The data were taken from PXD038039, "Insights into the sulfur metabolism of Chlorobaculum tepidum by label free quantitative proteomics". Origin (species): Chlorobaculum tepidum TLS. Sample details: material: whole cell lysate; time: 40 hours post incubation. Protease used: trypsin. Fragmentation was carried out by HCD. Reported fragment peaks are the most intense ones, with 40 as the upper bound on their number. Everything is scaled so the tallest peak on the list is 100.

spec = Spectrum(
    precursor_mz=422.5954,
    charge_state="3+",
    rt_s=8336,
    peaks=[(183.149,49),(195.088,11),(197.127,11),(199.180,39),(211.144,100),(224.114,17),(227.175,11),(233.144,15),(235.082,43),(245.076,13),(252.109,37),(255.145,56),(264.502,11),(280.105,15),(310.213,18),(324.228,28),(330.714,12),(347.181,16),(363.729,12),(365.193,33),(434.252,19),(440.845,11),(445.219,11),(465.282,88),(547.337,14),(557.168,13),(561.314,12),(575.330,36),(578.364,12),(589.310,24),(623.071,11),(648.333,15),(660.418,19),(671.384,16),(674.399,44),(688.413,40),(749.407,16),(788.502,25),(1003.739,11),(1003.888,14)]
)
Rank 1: ILNHPLIPLVH
Confidence: 0.99
Modifications: none; Molecular formula: C61H100N16O13; Calculated monoisotopic mass: 1264.7656 Da; Error: -1.0 ppm; Cleavages seen: 6 of 10; From protein: Bacteriochlorophyll a protein (fmoA, Q46393); Protein positions: 287-297; Precursor neutral mass: 1264.764 Da; Termini: one end was not made by the enzyme
Peak assignments: 199.180 a2 | 227.175 b2 | 233.144 y4++ | 255.145 y2 | 310.213 internal-PLV | 324.228 internal-PLI | 365.193 internal-LNH | 465.282 y4 | 547.337 b10-NH3++ | 575.330 b5 | 578.364 y5 | 660.418 a6 | 671.384 b6-NH3 | 688.413 b6 | 788.502 y7